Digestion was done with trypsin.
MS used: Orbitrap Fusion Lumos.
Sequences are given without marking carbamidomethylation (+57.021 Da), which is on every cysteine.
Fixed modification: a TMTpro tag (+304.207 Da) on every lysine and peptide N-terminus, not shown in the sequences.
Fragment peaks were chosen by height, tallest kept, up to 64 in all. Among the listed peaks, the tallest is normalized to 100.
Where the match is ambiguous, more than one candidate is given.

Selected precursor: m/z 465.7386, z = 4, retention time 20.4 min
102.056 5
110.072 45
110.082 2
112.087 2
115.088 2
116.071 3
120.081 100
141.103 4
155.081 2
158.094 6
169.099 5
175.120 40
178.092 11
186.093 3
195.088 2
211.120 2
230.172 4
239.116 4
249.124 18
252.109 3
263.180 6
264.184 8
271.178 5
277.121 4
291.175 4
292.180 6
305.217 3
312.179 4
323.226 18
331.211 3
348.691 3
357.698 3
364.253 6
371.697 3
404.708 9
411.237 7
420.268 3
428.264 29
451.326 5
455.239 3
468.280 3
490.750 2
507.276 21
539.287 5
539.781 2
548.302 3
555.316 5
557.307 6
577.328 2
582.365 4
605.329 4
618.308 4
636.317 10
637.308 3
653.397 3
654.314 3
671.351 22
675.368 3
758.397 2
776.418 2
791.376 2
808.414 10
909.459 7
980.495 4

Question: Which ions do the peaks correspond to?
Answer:
* 175.12 = y_1
* 331.21 = y_3
* 428.26 = y_4
* 557.31 = y_5
* 671.35 = y_6
* 808.41 = y_7
* 404.71 = y_7^2
* 909.46 = y_8
* 980.50 = y_9
* 490.75 = y_9^2
* 158.09 = y_1-17
* 411.24 = y_4-17
* 791.38 = y_7-17
* 141.10 = internal-PA-28
* 155.08 = internal-PG
* 169.10 = internal-PA
* 211.12 = internal-TH-28
* 239.12 = internal-TH
* 252.11 = internal-HN
* 102.06 = immonium E
* 110.07 = immonium H
* 112.09 = immonium R-17
* 120.08 = immonium F
* 305.22 = whole tag

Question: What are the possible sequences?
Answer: FESDPATHNEPGVR (confidence 99%)

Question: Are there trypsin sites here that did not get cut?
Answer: No missed cleavages.

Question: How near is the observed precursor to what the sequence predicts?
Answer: With a calculated m/z of 465.7356, the error comes to +6.4 ppm.

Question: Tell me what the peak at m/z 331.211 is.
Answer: m/z 331.211 is identified as y_3, representing the last 3 residues (GVR), charge 1+.